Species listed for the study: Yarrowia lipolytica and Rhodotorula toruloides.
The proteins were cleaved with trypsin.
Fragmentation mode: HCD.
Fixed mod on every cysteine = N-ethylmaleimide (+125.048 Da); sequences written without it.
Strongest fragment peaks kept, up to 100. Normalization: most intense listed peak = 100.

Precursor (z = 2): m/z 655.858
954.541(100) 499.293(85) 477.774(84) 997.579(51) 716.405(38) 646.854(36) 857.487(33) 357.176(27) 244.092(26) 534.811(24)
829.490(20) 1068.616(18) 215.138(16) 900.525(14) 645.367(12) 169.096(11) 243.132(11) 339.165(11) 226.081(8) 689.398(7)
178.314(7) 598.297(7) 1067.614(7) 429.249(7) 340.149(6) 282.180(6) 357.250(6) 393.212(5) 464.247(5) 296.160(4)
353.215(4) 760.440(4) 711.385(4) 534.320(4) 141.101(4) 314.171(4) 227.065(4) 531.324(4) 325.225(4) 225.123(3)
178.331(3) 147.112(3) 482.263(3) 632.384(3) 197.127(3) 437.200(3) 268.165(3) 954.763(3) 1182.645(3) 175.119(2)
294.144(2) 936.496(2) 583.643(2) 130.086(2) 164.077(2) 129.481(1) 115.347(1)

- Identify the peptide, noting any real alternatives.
  QDLPPAGGFAPIK
Match confidence: very high, 99%

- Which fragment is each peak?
  130.086 → y1-NH3
141.101 → internal PA-CO
147.112 → y1
169.096 → internal PA
226.081 → b2-H2O
227.065 → b2-NH3
244.092 → b2
282.180 → internal API
339.165 → b3-H2O
340.149 → b3-NH3
357.176 → b3
357.250 → y3
429.249 → y9^2
437.200 → b4-NH3
477.774 → y10^2
534.320 → y11^2
632.384 → y6
646.854 → parent-H2O^2
689.398 → y7
760.440 → y8
857.487 → y9
954.541 → y10
1067.614 → y11
1182.645 → y12
Likely co-fragmented peptide: EIAPAIANSGVLR [z=2] - y1 175.119, b2 243.132, b3 314.171, b5 482.263, y5 531.324, y6 645.367, y7 716.405, y8 829.490, y9 900.525, y10 997.579, y11 1068.616